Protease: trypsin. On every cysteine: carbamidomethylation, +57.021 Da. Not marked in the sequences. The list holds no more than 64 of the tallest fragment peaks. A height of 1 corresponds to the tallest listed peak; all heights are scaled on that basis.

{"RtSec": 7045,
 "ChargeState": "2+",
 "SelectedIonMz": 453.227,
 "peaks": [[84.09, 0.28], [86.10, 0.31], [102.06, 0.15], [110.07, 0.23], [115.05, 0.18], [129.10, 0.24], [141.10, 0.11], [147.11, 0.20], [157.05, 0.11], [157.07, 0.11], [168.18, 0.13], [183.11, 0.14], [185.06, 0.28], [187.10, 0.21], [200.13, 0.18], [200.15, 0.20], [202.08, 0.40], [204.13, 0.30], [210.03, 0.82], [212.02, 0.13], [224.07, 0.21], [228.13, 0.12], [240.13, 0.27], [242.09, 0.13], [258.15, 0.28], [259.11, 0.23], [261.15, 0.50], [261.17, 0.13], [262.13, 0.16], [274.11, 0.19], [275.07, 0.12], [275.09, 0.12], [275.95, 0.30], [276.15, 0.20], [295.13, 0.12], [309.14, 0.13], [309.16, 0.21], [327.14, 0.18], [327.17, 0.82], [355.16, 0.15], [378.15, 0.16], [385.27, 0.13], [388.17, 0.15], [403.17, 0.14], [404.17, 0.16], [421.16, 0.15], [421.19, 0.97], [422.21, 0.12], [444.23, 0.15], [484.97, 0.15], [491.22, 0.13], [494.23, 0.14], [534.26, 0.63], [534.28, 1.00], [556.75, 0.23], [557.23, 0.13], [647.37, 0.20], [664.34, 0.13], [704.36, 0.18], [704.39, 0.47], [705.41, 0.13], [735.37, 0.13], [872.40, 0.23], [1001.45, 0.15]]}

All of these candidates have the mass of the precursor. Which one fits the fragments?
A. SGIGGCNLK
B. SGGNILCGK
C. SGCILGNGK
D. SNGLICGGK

D fits best. Totals of matched b and y ions: 3 for A, 4 for B, 2 for C and 9 for D.

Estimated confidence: 90%
Fragment matches: imm(L/I) = 86.10, y(1)-H2O = 129.10, y(1) = 147.11, b(2)-NH3 = 185.06, b(2) = 202.08, y(2) = 204.13, b(3) = 259.11, y(3) = 261.15, int CGG = 275.09, b(4)-NH3 = 355.16, int ICGG = 388.17, y(4)-NH3 = 404.17, y(4) = 421.19, prec-H2O 2+ = 444.23, y(5) = 534.28, y(6) = 647.37, y(7) = 704.39